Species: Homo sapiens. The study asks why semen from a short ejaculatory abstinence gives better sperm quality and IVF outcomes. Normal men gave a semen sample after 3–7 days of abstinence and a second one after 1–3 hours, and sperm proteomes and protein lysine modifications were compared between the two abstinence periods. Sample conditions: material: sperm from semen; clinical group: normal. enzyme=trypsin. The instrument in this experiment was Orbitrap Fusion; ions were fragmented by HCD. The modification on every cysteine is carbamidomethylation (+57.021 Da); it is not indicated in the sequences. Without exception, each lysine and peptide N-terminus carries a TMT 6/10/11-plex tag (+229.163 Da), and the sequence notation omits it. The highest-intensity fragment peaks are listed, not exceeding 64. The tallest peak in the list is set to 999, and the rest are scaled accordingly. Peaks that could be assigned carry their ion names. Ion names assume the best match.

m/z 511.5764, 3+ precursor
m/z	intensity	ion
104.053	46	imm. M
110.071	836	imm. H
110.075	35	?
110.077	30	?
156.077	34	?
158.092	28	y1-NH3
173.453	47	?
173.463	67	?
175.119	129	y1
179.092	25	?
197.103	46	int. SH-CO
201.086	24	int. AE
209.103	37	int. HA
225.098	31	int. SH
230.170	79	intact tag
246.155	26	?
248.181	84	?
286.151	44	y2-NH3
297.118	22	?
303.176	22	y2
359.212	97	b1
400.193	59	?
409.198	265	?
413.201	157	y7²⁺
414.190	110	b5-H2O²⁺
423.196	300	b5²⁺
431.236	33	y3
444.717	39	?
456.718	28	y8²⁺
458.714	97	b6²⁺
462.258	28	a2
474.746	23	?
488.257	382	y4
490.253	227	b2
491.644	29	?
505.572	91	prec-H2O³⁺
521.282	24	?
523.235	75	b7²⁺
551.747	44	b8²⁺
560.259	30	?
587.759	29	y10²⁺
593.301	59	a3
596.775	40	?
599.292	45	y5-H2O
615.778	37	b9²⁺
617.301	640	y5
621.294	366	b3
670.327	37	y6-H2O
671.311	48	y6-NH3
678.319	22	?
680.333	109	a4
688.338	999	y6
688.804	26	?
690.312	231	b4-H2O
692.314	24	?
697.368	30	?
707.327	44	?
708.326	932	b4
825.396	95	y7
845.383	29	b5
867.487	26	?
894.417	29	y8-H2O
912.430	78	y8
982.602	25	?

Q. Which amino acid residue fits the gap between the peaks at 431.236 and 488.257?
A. The gap equals 57.021 and corresponds to glycine (G), which has a residue mass of 57.021.

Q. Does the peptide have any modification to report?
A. Negative.

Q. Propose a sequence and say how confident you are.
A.
#1 EMMSHAEGQQR [99%]

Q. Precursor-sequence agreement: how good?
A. Calculation gives m/z 511.5764, hence an error of 0.0 ppm.

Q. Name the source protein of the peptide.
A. Oxysterol-binding protein-related protein 11 (OSBPL11, Q9BXB4), residues 222 to 232.